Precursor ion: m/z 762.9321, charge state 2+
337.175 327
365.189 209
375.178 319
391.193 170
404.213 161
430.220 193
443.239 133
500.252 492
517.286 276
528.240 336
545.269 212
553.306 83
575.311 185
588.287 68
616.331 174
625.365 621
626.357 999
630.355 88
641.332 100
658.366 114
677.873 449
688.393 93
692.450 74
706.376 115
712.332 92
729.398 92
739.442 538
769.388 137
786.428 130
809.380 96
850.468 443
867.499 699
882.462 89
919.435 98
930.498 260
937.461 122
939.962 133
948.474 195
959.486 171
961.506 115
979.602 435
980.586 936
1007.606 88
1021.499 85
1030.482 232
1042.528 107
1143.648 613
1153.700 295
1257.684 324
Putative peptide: LGPNYLQLPVN(+0.98)APK 0.80; alternatively none of these 0.20
Ion assignments:
ion	m/z
b4-NH3	365.189
b5-NH3	528.240
b5	545.269
y6	626.357
b6-NH3	641.332
b6	658.366
y12++	677.873
y13++	706.376
internal PNYLQL	729.398
y7	739.442
b7-NH3	769.388
b7	786.428
y8-NH3	850.468
y8	867.499
b8-NH3	882.462
y9	980.586
y10	1143.648
y11	1257.684

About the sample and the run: The sample derives from Arabidopsis thaliana. The proteins underwent trypsin digestion. Instrument | Q Exactive.